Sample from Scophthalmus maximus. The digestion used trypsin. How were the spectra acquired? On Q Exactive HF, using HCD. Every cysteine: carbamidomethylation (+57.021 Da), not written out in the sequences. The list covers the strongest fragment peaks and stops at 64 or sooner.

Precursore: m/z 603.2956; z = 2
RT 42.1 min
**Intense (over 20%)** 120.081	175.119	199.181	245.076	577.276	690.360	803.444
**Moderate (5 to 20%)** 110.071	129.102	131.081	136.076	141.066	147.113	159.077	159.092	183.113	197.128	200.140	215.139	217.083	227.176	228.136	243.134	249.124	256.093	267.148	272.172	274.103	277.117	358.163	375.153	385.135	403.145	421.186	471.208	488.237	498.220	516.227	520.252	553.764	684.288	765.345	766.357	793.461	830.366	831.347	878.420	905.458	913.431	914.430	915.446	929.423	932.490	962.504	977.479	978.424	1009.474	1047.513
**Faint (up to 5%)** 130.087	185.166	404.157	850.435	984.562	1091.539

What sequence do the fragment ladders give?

At charge 2+, a precursor m/z of 603.2956 gives a neutral mass of 1204.577 Da.

With water plus a proton (19.018) as the starting point, the y ladder from the C-terminus reads:
y1 175.119: +156.101 = R
y3 421.186: +246.067 = a gap consistent with D + M
y4 520.252: +99.066 = V
y5 577.276: +57.024 = G
y6 690.360: +113.084 = L/I
y7 803.444: +113.084 = L/I
y8 932.490: +129.046 = E
y9 1047.513: +115.023 = D
The whole peptide (MH+) lies 158.07 above the last y ion, matching a gap consistent with A + S, or G + T

b series | from N-terminus | start H+ (1.007):
b2 159.077: +158.070 = a gap consistent with A + S, or G + T
b3 274.103: +115.026 = D
b4 403.145: +129.042 = E
b5 516.227: +113.082 = L/I

Partial sequence: [158.070]DELLGV[246.067]R. L stands for leucine or isoleucine, which have the same mass.

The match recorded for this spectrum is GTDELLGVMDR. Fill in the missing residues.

GT weighs 158.069, for the gap of 158.070.
MD weighs 246.067, for the gap of 246.067.
Peptide mass: 1204.576 Da (calculated).

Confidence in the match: confident, 99%
Labelled peaks: 131.08 [a2+]; 141.07 [b2-H2O+]; 159.08 [b2+]; 175.12 [y1+]; 199.18 [internal-LL-CO]; 215.14 [internal-EL-CO]; 217.08 [internal-TD]; 227.18 [internal-LL]; 243.13 [internal-EL]; 245.08 [internal-DE]; 256.09 [b3-H2O+]; 274.10 [b3+]; 358.16 [internal-DEL]; 375.15 [a4+]; 385.14 [b4-H2O+]; 403.15 [b4+]; 404.16 [y3-NH3+]; 421.19 [y3+]; 488.24 [a5+]; 498.22 [b5-H2O+]; 516.23 [b5+]; 520.25 [y4+]; 577.28 [y5+]; 690.36 [y6+]; 803.44 [y7+]; 932.49 [y8+]; 1047.51 [y9+]